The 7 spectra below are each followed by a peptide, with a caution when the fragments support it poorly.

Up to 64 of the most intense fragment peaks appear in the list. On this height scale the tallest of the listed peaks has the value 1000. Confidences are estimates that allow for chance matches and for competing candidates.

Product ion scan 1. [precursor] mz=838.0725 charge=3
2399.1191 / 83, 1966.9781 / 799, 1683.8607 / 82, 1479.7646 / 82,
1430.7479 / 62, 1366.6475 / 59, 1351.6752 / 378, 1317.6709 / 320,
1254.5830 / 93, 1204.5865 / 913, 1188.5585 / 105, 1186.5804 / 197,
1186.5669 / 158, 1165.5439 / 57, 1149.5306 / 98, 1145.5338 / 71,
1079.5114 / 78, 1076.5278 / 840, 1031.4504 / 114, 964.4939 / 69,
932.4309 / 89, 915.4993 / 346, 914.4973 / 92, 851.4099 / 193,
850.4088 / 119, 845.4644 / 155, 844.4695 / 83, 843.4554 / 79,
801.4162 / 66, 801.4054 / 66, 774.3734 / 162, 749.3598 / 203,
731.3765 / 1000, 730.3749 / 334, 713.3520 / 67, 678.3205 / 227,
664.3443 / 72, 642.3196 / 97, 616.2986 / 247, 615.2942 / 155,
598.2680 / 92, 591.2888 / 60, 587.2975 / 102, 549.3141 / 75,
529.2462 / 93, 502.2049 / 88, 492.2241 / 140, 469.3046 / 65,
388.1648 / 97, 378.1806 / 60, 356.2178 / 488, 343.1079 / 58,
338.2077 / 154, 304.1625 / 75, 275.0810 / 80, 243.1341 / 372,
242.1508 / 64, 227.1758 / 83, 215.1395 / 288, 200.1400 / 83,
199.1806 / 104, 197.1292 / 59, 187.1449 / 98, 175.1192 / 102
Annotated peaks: y1 175.1192, a2 187.1449, b2-H2O 197.1292, b2 215.1395, y4 549.3141, y5 664.3443, y13-H2O(2+) 731.3765, y6 801.4054, y7 914.4973, y21(2+) 1149.5306, y12 1351.6752, y13 1479.7646, y15 1683.8607, y18 1966.9781, y22 2399.1191
First choice: ITSEDPGEGFKPSN[Ammonia-loss]GVLHDLNFR (moderate)

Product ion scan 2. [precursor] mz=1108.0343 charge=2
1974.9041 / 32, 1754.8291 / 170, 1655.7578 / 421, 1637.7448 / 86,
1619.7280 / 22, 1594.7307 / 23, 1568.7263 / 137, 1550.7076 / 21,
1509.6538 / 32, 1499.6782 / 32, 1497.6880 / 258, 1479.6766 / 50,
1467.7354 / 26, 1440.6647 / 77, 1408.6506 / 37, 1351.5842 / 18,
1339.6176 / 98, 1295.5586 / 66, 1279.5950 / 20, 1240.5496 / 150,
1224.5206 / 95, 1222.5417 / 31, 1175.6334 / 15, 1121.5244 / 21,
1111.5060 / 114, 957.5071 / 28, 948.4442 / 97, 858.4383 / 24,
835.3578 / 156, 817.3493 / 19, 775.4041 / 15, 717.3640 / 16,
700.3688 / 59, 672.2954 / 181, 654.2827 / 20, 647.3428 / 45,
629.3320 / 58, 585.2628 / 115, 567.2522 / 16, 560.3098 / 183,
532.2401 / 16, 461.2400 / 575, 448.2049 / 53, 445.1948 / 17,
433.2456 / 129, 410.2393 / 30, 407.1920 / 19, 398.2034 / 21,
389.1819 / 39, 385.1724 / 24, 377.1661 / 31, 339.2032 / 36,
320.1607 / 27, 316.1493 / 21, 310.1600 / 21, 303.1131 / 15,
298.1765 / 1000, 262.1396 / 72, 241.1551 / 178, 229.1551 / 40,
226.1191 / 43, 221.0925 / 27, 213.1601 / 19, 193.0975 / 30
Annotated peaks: int(GY-CO) 193.0975, a2 213.1601, int(GY) 221.0925, b2 241.1551, y2 262.1396, b3 298.1765, int(VGY) 320.1607, y3 377.1661, int(GYVS) 407.1920, a4 433.2456, y4 448.2049, b4 461.2400, b5 560.3098, y5-H2O 567.2522, y5 585.2628, b6-H2O 629.3320, b6 647.3428, y6-H2O 654.2827, y6 672.2954, b7-H2O 700.3688, b8 775.4041, y7-H2O 817.3493, y7 835.3578, b9-H2O 858.4383, y8 948.4442, b10-H2O 957.5071, y9 1111.5060, y10-H2O 1222.5417, y10 1240.5496, y11 1339.6176, y12 1440.6647, y13-H2O 1479.6766, y13 1497.6880, y14-H2O 1550.7076, y14 1568.7263, y15-H2O 1637.7448, y15 1655.7578, y16 1754.8291, y18 1974.9041
First choice: [Formyl]-LVGYVSAGTVEYLYSHADDK (strong)
Mods: formylation on the N-terminus
From protein: Biotin carboxylase (SMACR_09567, A0A8S8ZG96)
Position in protein: 347-366
Protein's organism: Sordaria macrospora
Residues the ladder does not order: L1-V2, D19-K20

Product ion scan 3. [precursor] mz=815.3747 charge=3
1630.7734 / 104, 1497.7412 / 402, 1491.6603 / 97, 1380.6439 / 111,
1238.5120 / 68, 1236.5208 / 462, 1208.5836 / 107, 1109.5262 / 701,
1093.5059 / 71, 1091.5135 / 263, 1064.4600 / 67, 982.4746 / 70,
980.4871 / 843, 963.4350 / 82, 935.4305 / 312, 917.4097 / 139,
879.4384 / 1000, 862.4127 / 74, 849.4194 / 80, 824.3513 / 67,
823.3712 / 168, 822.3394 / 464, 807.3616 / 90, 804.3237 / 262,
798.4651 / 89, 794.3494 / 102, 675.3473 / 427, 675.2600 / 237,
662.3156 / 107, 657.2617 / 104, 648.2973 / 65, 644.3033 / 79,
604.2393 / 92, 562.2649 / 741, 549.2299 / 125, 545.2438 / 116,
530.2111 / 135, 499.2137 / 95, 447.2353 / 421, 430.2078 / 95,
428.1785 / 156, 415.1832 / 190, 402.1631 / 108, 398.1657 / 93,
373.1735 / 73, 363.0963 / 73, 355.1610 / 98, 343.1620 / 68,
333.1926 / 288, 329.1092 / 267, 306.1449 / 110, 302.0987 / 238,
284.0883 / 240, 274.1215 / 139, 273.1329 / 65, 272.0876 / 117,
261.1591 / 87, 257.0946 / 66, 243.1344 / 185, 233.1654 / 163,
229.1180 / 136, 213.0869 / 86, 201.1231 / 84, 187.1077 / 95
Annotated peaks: int(VE-CO) 201.1231, int(VE) 229.1180, int(FI-CO) 233.1654, int(IE) 243.1344, int(FI) 261.1591, b2 274.1215, int(EGD-H2O) 284.0883, int(EGD) 302.0987, int(TGF) 306.1449, y2 333.1926, int(IDN) 343.1620, int(C[Carbamidomethyl]N[Deamidated]S) 363.0963, int(N[Deamidated]SQA) 402.1631, int(IEGD) 415.1832, y3-NH3 430.2078, y3 447.2353, y4 562.2649, b5 604.2393, b6-H2O 657.2617, y11(2+) 662.3156, y5 675.3473, a7 794.3494, b7 822.3394, y7-NH3 862.4127, y7 879.4384, b8 935.4305, y8 980.4871, y9-H2O 1091.5135, y9 1109.5262, b11 1236.5208, y12 1380.6439
First choice: LC[Carbamidomethyl]N[Deamidated]SQAFIEGDVETGFIDNWK (weak); or LC[Carbamidomethyl]NSQ[Deamidated]AFIEGDVETGFIDNWK (very weak)
Positional isomers that this scan does not fully resolve.
From protein: Uncharacterized protein (SMACR_01282, A0A8S8ZXI4)
Position in protein: 481-501
Protein's organism: Sordaria macrospora

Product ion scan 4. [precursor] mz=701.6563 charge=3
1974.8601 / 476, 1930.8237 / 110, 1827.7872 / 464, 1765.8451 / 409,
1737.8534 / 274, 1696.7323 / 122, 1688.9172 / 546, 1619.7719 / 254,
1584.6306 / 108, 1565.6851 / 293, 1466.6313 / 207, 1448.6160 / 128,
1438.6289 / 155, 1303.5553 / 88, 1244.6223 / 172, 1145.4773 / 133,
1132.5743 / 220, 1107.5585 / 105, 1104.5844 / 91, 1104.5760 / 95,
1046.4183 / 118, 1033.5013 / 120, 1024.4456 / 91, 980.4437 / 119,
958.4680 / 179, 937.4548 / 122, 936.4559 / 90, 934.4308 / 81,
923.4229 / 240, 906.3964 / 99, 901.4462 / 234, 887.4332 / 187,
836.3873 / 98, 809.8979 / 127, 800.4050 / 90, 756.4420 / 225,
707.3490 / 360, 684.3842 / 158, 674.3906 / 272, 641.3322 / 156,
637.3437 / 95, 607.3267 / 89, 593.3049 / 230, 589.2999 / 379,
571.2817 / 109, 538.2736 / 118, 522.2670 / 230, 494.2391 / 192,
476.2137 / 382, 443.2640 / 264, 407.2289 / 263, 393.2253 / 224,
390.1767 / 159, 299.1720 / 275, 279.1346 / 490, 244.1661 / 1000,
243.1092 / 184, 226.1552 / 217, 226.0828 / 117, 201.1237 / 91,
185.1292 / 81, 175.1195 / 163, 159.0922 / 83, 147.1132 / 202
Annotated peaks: y1 147.1132, y2-H2O 226.1552, y2 244.1661, y3 407.2289, y4 538.2736, y5 637.3437, y6 800.4050, y7 887.4332, y8 958.4680, b9 1046.4183, b10 1145.4773, b12 1303.5553, a13 1438.6289, b13-H2O 1448.6160, b13 1466.6313, b14 1565.6851, b15 1696.7323, y16 1827.7872, y17 1974.8601
First choice: KFGSVTEC[Carbamidomethyl]DVASYVMYPK with a sodium ion in place of a proton (+21.982 Da) (unlocalised) (strong)
From protein: Pyruvate carboxylase (SMACR_05967, A0A8S8ZUM7)
Position in protein: 967-984
Protein's organism: Sordaria macrospora

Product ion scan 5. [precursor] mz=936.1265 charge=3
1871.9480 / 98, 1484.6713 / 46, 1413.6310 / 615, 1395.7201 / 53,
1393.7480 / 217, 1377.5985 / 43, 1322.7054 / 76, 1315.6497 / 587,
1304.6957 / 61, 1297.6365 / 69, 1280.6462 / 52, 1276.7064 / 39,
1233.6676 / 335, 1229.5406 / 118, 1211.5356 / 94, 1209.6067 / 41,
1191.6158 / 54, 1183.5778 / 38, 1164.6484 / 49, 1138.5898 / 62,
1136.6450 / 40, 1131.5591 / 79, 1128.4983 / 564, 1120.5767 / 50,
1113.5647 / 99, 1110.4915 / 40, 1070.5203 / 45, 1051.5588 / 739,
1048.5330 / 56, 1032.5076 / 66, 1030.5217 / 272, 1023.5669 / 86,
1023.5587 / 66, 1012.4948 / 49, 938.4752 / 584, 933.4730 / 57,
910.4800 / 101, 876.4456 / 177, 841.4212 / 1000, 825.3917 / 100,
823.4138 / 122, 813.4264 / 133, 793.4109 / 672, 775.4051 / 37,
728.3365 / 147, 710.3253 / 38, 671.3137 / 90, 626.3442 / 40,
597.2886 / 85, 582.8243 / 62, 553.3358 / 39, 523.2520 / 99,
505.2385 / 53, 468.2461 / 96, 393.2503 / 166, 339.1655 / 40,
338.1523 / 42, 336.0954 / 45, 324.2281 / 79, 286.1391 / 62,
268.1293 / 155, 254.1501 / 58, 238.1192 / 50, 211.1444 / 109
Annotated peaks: int(LP) 211.1444, int(PST-H2O) 268.1293, int(PST) 286.1391, int(LPI) 324.2281, int(PGT[Phospho]) 336.0954, y4 468.2461, int(PILSAA) 553.3358, b11(2+) 582.8243, y5 597.2886, b12(2+) 626.3442, b6 671.3137, b7-H2O 710.3253, b7 728.3365, y7-H2O 775.4051, y7 793.4109, a8 813.4264, b8-H2O 823.4138, b8 841.4212, y8-H3PO4 876.4456, a9 910.4800, y9-H3PO4 933.4730, b9 938.4752, a10 1023.5669, y10-H3PO4 1030.5217, b10 1051.5588, y10-H2O 1110.4915, y10 1128.4983, y11-H3PO4 1131.5591, a11 1136.6450, b11 1164.6484, y11-H2O 1211.5356, y11 1229.5406, b12-H2O 1233.6676, b13-H2O 1304.6957, y13-H3PO4 1315.6497, b13 1322.7054, b14 1393.7480, y13 1413.6310, y14 1484.6713
First choice: LGHSEFGLPILSAAPSTPGT[Phospho]PVESSFK (very strong)
Mods: phosphorylation on T20
From protein: Biotin carboxylase (SMACR_09567, A0A8S8ZG96)
Position in protein: 1134-1160
Protein's organism: Sordaria macrospora
Residues the ladder does not order: L1-F6, P15-S16, P18-T20, P21-V22, S24-K27

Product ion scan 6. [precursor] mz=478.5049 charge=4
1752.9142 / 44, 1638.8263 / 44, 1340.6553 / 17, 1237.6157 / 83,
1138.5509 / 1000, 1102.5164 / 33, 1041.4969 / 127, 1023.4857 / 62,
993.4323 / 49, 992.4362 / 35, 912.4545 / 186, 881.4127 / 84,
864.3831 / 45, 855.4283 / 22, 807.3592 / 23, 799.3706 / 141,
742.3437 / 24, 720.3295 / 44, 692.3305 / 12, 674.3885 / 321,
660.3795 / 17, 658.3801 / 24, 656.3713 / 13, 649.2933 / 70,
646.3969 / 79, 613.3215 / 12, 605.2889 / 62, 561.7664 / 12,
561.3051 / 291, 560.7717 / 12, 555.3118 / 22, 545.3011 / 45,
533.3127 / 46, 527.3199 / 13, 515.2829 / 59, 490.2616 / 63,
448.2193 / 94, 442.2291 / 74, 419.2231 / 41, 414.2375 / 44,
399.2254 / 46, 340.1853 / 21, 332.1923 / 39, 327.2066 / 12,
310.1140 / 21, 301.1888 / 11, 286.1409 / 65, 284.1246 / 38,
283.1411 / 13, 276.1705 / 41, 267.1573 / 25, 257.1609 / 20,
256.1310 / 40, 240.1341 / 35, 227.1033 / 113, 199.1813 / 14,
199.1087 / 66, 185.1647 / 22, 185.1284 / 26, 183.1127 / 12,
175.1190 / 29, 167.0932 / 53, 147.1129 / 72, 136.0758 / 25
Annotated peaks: y1 147.1129, int(PE-CO) 199.1087, int(PE) 227.1033, y2-H2O 257.1609, b2 276.1705, int(GDI) 286.1409, int(H[Carbamidomethyl]D) 310.1140, y3 332.1923, int(PEL) 340.1853, int(GDII) 399.2254, int(KGDI) 414.2375, y4 419.2231, b4 448.2193, y5 490.2616, a5 533.3127, y10-H2O(2+) 560.7717, b5 561.3051, y6 605.2889, a6 646.3969, int(PELH[Carbamidomethyl]D) 649.2933, b6-H2O 656.3713, b6 674.3885, int(PELH[Carbamidomethyl]DA) 720.3295, y7 799.3706, y8 912.4545, y9-H2O 1023.4857, y9 1041.4969, y10 1138.5509, y11 1237.6157
First choice: FKGDIIVPELH[Carbamidomethyl]DASGQK (moderate)

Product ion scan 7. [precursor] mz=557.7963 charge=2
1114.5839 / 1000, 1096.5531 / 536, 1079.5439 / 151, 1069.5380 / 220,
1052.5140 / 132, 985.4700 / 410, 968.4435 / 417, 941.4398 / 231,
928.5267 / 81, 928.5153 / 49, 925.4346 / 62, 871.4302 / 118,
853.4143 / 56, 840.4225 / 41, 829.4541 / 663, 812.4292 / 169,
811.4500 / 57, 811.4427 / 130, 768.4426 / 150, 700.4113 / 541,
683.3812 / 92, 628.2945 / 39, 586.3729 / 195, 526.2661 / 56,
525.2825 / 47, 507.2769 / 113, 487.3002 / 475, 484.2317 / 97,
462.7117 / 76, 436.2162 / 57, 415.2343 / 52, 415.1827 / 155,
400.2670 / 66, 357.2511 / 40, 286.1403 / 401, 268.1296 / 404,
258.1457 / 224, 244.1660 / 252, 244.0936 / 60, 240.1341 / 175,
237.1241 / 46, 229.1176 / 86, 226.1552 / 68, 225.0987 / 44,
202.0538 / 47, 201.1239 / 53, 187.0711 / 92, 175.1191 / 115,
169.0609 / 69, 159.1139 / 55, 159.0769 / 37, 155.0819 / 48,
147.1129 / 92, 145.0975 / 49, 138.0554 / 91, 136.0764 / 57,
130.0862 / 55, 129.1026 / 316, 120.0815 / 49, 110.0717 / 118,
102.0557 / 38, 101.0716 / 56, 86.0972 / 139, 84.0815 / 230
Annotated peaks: K-NH3 immonium 84.0815, E immonium 102.0557, y1-H2O 129.1026, y1-NH3 130.0862, y1 147.1129, a2 159.0769, b2-H2O 169.0609, b2 187.0711, int(VE-CO) 201.1239, y2-H2O 226.1552, int(VE) 229.1176, int(EN) 244.0936, y2 244.1660, a3 258.1457, b3-H2O 268.1296, b3 286.1403, y3 400.2670, b4 415.1827, y7(2+) 415.2343, b8(2+) 436.2162, y4 487.3002, y5 586.3729, b6 628.2945, y6-NH3 683.3812, y6 700.4113, y7-H2O 811.4427, y7-NH3 812.4292, y7 829.4541, b8-H2O 853.4143, b8 871.4302, y8 928.5267, p 1114.5839
First choice: [Formyl]-ASVENVSRPK (moderate); or AS[Formyl]VENVSRPK (very weak)
Positional isomers that this scan does not fully resolve.
From protein: Pyruvate carboxylase (SMACR_05967, A0A8S8ZUM7)
Position in protein: 1064-1073
Protein's organism: Sordaria macrospora

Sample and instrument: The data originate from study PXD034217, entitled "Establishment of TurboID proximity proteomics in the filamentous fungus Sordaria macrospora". The sample is from Sordaria macrospora. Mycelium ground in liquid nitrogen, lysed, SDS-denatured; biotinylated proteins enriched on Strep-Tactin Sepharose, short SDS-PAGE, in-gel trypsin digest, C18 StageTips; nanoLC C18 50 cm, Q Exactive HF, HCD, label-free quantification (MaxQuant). The proteins were cleaved with trypsin. Note that the instrument was Q Exactive HF. Fragment m/z values are singly charged equivalents where a charge could be assigned, and as recorded otherwise.